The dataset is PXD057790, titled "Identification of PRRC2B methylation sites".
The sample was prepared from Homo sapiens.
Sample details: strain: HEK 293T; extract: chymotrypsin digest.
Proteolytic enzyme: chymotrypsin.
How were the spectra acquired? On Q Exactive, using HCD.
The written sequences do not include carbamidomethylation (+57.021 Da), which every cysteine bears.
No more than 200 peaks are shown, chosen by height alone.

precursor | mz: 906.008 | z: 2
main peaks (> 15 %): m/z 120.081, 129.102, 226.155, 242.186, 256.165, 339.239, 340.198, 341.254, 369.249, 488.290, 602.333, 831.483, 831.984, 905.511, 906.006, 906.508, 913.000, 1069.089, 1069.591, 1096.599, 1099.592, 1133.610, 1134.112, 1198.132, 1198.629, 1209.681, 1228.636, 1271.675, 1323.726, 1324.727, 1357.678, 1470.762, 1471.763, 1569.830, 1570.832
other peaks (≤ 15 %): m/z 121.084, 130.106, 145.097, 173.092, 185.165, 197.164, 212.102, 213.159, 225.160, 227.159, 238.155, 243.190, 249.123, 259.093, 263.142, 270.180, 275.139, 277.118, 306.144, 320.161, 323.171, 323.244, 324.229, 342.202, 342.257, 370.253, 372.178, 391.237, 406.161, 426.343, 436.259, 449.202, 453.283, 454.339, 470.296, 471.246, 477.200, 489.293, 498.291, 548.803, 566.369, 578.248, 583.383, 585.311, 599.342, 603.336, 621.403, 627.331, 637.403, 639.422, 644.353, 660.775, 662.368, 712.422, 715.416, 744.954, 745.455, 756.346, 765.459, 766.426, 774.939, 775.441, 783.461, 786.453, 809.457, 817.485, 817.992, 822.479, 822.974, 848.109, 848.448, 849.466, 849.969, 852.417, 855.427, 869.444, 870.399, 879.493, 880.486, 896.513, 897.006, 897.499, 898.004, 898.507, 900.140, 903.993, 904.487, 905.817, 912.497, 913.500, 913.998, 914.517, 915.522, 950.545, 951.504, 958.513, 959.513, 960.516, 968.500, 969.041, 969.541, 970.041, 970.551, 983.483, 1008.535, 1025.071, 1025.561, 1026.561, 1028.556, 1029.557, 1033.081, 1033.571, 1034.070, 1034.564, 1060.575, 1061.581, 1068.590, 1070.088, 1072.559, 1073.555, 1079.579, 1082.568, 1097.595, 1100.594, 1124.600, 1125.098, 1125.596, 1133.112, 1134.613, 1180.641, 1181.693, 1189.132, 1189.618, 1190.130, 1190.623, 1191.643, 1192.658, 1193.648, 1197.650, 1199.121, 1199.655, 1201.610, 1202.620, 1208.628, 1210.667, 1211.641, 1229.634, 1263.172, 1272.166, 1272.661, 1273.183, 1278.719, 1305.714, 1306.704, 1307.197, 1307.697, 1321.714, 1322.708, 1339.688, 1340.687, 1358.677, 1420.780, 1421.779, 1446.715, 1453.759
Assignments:
263.142 → y2 +LM
391.237 → y3 +K
488.290 → y4 +P
602.333 → y5 +N
715.416 → y6 +I
786.453 → y7 +A
914.517 → y8 +Q
1028.556 → y9 +N
1099.592 → y10 +A
1228.636 → y11 +E
1357.678 → y12 +E
1470.762 → y13 +L
1569.830 → y14 +V
849.466 → y15²⁺ +K
242.186 → b2 +IK
341.254 → b3 +V
454.339 → b4 +L
583.383 → b5 +E
712.422 → b6 +E
783.461 → b7 +A
897.499 → b8 +N
1025.561 → b9 +Q
1096.599 → b10 +A
548.803 → b10²⁺
1209.681 → b11 +I
1323.726 → b12 +N
662.368 → b12²⁺
1420.780 → b13 +P
774.939 → b14²⁺ +K
831.483 → b15²⁺ +L
585.311 → y5-NH3
1082.568 → y10-NH3
225.160 → b2-NH3
323.244 → b3-H2O
324.229 → b3-NH3
879.493 → b8-H2O
1008.535 → b9-NH3
1079.579 → b10-NH3
1192.658 → b11-NH3
1305.714 → b12-H2O
1306.704 → b12-NH3
822.479 → b15-H2O²⁺
822.974 → b15-NH3²⁺
426.343 → a4
1181.693 → a11
897.006 → precursor-H2O²⁺
906.006 → precursor²⁺
185.165 → int. VL-CO
212.102 → int. NP
213.159 → int. VL
226.155 → int. PK
259.093 → int. EE
339.239 → int. PKL
340.198 → int. NPK
342.202 → int. VLE
372.178 → int. LEE
453.283 → int. INPK
470.296 → int. KVLE
471.246 → int. VLEE
227.159 → int. PK M+1
243.190 → b2 M+1
342.257 → b3 M+1
489.293 → y4 M+1
603.336 → y5 M+1
775.441 → b14²⁺ M+1
831.984 → b15²⁺ M+1
849.969 → y15²⁺ M+1
898.507 → b8 M+1
906.508 → precursor²⁺ M+1
915.522 → y8 M+1
1026.561 → b9 M+1
1029.557 → y9 M+1
1097.595 → b10 M+1
1100.594 → y10 M+1
1229.634 → y11 M+1
1307.697 → b12-NH3 M+1
1324.727 → b12 M+1
1358.677 → y12 M+1
1421.779 → b13 M+1
1471.763 → y13 M+1
1570.832 → y14 M+1
Candidate: IKVLEEANQAINPKLM
Confidence: near certain
Modifications: none
Elemental formula: C80H139N21O24S
Monoisotopic mass: 1810.0023 Da
Explained intensity: 58%
Backbone bonds with an ion: 15 of 15
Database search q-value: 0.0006
From protein: Probable ATP-dependent RNA helicase DDX17 (DDX17, Q92841)
Protein's organism: Homo sapiens
Cleavage: one end was not made by the enzyme
Order not fixed by the main ion series: none